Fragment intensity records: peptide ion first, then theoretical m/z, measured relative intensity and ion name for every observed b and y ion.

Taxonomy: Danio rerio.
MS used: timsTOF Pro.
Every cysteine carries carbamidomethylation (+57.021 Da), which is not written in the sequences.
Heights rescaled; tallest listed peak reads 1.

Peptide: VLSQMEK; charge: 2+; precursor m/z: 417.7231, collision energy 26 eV
735.3705=0.16 "y6"
622.2865=1.00 "y5"
559.2908=0.03 "b5"
535.2545=0.26 "y4"
428.2504=0.20 "b4"
407.1959=0.64 "y3"
276.1554=0.17 "y2"
213.1598=0.10 "b2"

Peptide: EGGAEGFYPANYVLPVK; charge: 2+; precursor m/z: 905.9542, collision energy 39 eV
1256.5219=0.19 "b12"
1163.6459=0.30 "y10"
1000.5826=0.20 "y9"
908.3785=0.24 "b9"
903.5298=0.51 "y8"
832.4927=0.36 "y7"
811.3257=0.33 "b8"
718.4498=0.43 "y6"
648.2624=0.23 "b7"
555.3865=0.36 "y5"
501.1940=0.36 "b6"
456.3181=0.43 "y4"
444.1725=0.54 "b5"
343.2340=1.00 "y3"
315.1299=0.45 "b4"
246.1812=0.31 "y2"
244.0928=0.36 "b3"

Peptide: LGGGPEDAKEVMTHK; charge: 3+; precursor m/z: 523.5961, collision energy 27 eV
1058.5299=0.14 "y9"
954.4527=0.08 "b10"
943.5030=0.22 "y8"
872.4658=0.09 "y7"
744.3709=0.08 "y6"
728.3484=1.00 "y14²⁺"
711.8377=0.15 "b14²⁺"
699.8377=0.22 "y13²⁺"
671.3270=0.18 "y12²⁺"
643.3083=0.17 "b13²⁺"
642.8163=0.25 "y11²⁺"
626.2780=0.04 "b7"
615.3283=0.06 "y5"
529.7686=0.25 "y9²⁺"
516.2599=0.17 "y4"
472.2551=0.23 "y8²⁺"
436.7366=0.12 "y7²⁺"
385.2194=0.12 "y3"
284.1717=0.20 "y2"

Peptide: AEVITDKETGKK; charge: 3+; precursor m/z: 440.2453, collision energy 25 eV
1019.5732=0.28 "y9"
906.4891=0.36 "y8"
805.4414=0.09 "y7"
690.4145=0.08 "y6"
624.3457=0.29 "y11²⁺"
562.3195=0.65 "y5"
559.8244=0.42 "y10²⁺"
510.2902=0.45 "y9²⁺"
453.7482=0.40 "y8²⁺"
433.2769=0.44 "y4"
403.2243=1.00 "y7²⁺"
345.7109=0.47 "y6²⁺"
300.1554=0.42 "b3"
217.1421=0.08 "y4²⁺"

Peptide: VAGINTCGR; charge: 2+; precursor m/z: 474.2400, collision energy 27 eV
848.4043=0.55 "y8"
777.3672=0.72 "y7"
720.3458=0.65 "y6"
607.2617=0.99 "y5"
493.2188=1.00 "y4"
392.1711=0.54 "y3"
228.1343=0.21 "b3"

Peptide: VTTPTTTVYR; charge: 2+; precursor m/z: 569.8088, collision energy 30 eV
1039.5419=0.15 "y9"
938.4942=0.62 "y8"
837.4465=0.90 "y7"
740.3937=1.00 "y6"
639.3461=0.64 "y5"
601.3192=0.17 "b6"
538.2984=0.78 "y4"
500.2715=0.09 "b5"
437.2507=0.16 "y3"
338.1823=0.04 "y2"
302.1711=0.19 "b3"
201.1234=0.21 "b2"

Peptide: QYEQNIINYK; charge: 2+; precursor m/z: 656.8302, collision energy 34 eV
1184.5946=0.05 "y9"
1021.5313=0.05 "y8"
892.4887=0.14 "y7"
776.3574=0.35 "b6"
764.4301=0.19 "y6"
663.2733=0.07 "b5"
650.3872=0.13 "y5"
537.3031=1.00 "y4"
424.2191=0.32 "y3"
421.1718=0.23 "b3"
310.1761=0.49 "y2"
292.1292=0.29 "b2"

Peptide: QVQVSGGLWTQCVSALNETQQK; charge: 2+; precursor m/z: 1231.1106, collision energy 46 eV
1506.7217=0.62 "y13"
1443.7050=0.27 "b13"
1277.6155=0.30 "y11"
1184.6058=0.87 "b11"
1056.5472=0.12 "b10"
1018.5164=1.00 "y9"
955.4996=0.55 "b9"
931.4843=0.26 "y8"
860.4472=0.26 "y7"
769.4203=0.51 "b8"
747.3632=0.87 "y6"
656.3362=0.36 "b7"
633.3203=0.65 "y5"
599.3148=0.51 "b6"
542.2933=0.29 "b5"
504.2776=0.57 "y4"
455.2613=0.56 "b4"
403.2299=0.57 "y3"
356.1928=0.26 "b3"
275.1714=0.60 "y2"

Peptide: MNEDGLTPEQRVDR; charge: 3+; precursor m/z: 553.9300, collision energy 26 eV
764.8712=0.34 "y13²⁺"
707.8497=0.18 "y12²⁺"
643.3284=0.17 "y11²⁺"
585.8149=1.00 "y10²⁺"
545.3154=0.09 "y4"
500.7621=0.38 "y8²⁺"
450.2383=0.70 "y7²⁺"
375.1333=0.32 "b3"
337.1906=0.09 "y5²⁺"
246.0907=0.46 "b2"

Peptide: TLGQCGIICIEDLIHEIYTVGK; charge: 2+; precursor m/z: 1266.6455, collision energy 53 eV
1245.5966=0.71 "b11"
1172.6674=0.34 "y10"
1116.5540=0.71 "b10"
1059.5834=0.37 "y9"
946.4993=0.32 "y8"
843.4393=0.34 "b8"
809.4404=0.35 "y7"
730.3552=0.31 "b7"
680.3978=0.63 "y6"
617.2712=1.00 "b6"
567.3137=0.73 "y5"
560.2497=0.76 "b5"
404.2504=0.34 "y4"
400.2191=0.39 "b4"
303.2027=0.63 "y3"
204.1343=0.58 "y2"

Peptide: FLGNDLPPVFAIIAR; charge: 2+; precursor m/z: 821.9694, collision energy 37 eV
1495.8632=0.01 "y14"
1397.7827=0.01 "b13"
1382.7791=0.03 "y13"
1325.7576=0.01 "y12"
1284.6987=0.01 "b12"
1211.7147=0.02 "y11"
1171.6146=0.01 "b11"
1100.5775=0.01 "b10"
1096.6877=0.07 "y10"
983.6036=1.00 "y9"
953.5091=0.01 "b9"
886.5509=0.11 "y8"
854.4407=0.01 "b8"
789.4981=0.01 "y7"
757.3879=0.02 "b7"
690.4297=0.04 "y6"
660.3351=0.11 "b6"
547.2511=0.14 "b5"
543.3613=0.03 "y5"
472.3242=0.01 "y4"
432.2242=0.02 "b4"
359.2401=0.02 "y3"
318.1812=0.02 "b3"
261.1598=0.04 "b2"
246.1561=0.01 "y2"